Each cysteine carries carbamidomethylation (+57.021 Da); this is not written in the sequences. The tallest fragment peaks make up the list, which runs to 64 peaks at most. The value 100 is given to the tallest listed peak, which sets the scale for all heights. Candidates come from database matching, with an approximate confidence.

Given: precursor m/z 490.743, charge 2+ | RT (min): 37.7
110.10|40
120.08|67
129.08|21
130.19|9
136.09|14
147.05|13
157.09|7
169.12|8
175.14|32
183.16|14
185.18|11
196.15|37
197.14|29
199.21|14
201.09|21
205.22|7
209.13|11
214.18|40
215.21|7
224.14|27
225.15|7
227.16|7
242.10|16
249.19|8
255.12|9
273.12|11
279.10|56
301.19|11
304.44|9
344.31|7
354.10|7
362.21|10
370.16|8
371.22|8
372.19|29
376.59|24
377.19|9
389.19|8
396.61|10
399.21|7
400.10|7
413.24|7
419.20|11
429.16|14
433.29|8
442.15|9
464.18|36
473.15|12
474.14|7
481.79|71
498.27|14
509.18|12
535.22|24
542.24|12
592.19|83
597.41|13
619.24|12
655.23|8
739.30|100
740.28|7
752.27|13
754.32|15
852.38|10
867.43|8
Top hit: QLFGASSDR, firm
PTMs: none
Elemental formula: C41H65N13O15
Calculated monoisotopic mass: 979.4723 Da
Intensity explained: 50%
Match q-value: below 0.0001
Measured neutral mass: 979.471 Da
Stretches of unproven order: S7-D8
Peaks accounted for: Imm-F at 120.08, y1-H2O+ at 157.09, y1+ at 175.14, a2+ at 214.18, b2-H2O+ at 224.14, b2+ at 242.10, y2-NH3+ at 273.12, y7++ at 370.16, b3-H2O+ at 371.22, b3-NH3+ at 372.19, y3+ at 377.19, b3+ at 389.19, b4-NH3+ at 429.16, y4+ at 464.18, p-H2O++ at 481.79, y5+ at 535.22, y6+ at 592.19, y7+ at 739.30, y7+ M+1 at 740.28, y8+ at 852.38

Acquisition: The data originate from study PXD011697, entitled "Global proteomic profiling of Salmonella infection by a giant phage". The sample derives from Salmonella phage SPN3US. The sample: material: cells; medium: M9CA medium with glucose. The digestion used trypsin. Instrument: Orbitrap Fusion Lumos. Expect fragment mass errors of up to 0.5 m/z.